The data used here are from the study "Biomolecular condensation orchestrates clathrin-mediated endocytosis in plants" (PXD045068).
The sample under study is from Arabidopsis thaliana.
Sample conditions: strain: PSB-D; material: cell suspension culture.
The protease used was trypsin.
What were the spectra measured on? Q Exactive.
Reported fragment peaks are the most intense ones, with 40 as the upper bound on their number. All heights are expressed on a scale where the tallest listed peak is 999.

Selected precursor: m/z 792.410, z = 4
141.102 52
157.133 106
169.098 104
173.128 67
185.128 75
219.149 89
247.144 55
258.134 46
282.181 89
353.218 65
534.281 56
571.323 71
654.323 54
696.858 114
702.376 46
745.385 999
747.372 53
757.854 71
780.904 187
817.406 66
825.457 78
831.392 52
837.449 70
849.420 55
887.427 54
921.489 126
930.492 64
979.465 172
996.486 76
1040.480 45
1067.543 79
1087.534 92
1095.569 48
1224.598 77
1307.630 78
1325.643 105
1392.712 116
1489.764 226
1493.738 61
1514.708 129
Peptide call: LAGDQNLHFVETPALAPPEVHIDIADQQK
Posterior probability: 99%
Modified residues: none | Formula: C141H220N38O45 | Monoisotopic mass: 3165.6095 Da | Backbone bonds with an ion: 13 of 28 | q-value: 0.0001 | Measured neutral mass: 3165.611 Da
Annotation: 141.102 [int PA-CO] | 157.133 [a2] | 169.098 [int PA] | 185.128 [b2] | 219.149 [int FV-CO] | 247.144 [int FV] | 282.181 [int PAL] | 353.218 [int PALA] | 534.281 [y9++] | 654.323 [b12-H2O++] | 696.858 [y12++] | 702.376 [y6] | 745.385 [y13++] | 747.372 [b14++] | 780.904 [y14++] | 817.406 [y7] | 837.449 [y15++] | 849.420 [b8] | 921.489 [y17++] | 930.492 [y8] | 979.465 [b9-NH3] | 996.486 [b9] | 1067.543 [y9] | 1224.598 [b11] | 1307.630 [b12-H2O] | 1325.643 [b12] | 1392.712 [y12] | 1489.764 [y13] | 1493.738 [b14]